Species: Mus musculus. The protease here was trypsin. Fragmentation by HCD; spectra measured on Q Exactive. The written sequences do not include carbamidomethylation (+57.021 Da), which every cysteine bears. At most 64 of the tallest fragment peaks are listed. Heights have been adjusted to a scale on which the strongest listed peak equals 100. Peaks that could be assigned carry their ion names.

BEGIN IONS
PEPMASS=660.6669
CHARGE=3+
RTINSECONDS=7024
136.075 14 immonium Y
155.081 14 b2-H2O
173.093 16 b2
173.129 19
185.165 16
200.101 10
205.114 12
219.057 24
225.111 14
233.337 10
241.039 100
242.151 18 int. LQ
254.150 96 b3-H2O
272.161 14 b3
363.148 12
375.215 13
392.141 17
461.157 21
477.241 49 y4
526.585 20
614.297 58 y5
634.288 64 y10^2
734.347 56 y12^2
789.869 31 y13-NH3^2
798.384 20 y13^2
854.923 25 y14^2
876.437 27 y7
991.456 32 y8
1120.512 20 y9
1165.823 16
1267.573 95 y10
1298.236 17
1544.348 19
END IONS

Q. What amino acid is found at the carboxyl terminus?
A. Arginine, R.

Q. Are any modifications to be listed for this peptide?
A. Negative.

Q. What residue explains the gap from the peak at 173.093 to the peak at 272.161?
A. They sit 99.068 apart, and that matches valine (V) (residue mass 99.068).

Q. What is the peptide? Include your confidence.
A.
* ATVLQTVFEDYVHSSQR: 99%

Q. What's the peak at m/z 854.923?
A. For m/z 854.923, the assignment is y14^2: the last 14 residues (LQTVFEDYVHSSQR), charge 2+.

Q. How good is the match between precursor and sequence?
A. Referenced to the computed m/z of 660.6656, the error is +2.0 ppm.